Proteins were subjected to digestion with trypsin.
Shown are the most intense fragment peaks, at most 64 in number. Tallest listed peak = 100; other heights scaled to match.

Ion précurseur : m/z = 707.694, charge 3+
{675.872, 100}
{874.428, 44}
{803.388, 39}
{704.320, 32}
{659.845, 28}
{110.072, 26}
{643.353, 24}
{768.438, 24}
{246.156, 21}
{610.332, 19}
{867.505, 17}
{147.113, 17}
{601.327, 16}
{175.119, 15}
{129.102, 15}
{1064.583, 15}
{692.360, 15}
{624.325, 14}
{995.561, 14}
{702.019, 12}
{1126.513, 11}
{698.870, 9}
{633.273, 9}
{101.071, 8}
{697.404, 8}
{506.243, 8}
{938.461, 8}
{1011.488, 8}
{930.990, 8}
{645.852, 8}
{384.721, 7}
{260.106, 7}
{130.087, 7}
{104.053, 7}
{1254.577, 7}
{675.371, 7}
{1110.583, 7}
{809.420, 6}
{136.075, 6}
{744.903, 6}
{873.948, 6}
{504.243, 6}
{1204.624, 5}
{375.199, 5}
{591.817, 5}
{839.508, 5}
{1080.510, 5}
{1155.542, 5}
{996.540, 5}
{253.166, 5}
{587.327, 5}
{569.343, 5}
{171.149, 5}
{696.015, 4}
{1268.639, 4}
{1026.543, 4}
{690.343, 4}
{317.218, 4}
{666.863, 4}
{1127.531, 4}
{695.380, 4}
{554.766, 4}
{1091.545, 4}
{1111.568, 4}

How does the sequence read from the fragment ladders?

The precursor m/z of 707.694 at charge 3+ translates to a neutral mass of 2120.060 Da.

Here is the y series, read from the C-terminus and starting from water plus a proton (19.018):
y1 175.119: +156.101 = R
y2 246.156: +71.037 = A
y3 375.199: +129.043 = E
y4 504.243: +129.044 = E
y6 704.320: +200.077 = a gap that could be A + E
y7 803.388: +99.068 = V
y8 874.428: +71.040 = A
y9 1011.488: +137.060 = H
y10 1126.513: +115.025 = maybe D
y11 1254.577: +128.064 = Q
Gap from the last y ion to MH+: 866.49 = a gap, left open

b series | from N-terminus | start H+ (1.007):
b(n) 569.343: +568.336 = a gap, left open
b(n) 697.404: +128.061 = Q
b(n) 768.438: +71.034 = A
b(n) 867.505: +99.067 = V
b(n) 995.561: +128.056 = Q
b(n) 1110.583: +115.022 = maybe D

So far the sequence reads [gap 568.336]QAVQ[gap 115.022]HAV[gap 200.077]EEAR, with masses in place of the unread parts.

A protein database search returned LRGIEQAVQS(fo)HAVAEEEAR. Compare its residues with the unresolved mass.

The gap of 568.336 is LRGIE, calculated 568.333.
The gap of 115.022 is S(fo), calculated 115.027.
The gap of 200.077 is AE, calculated 200.080.
The peptide's calculated mass is 2120.061 Da.

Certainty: 0.90
Assigned peaks: y1 175.119 | y2 246.156 | y3 375.199 | y4 504.243 | y6 704.320 | y7 803.388 | y8 874.428 | y9 1011.488 | y9^2+ 506.243 | y10 1126.513 | y11 1254.577 | b5 569.343 | b6 697.404 | b7 768.438 | b7^2+ 384.721 | b8 867.505 | b9 995.561 | b10 1110.583 | b11^2+ 624.325 | b12^2+ 659.845 | b14^2+ 744.903 | b15^2+ 809.420 | b16^2+ 873.948 | b17^2+ 938.461 | b2-NH3 253.166 | a8 839.508 | p-NH3^3+ 702.019 | immonium Q 101.071 | immonium H 110.072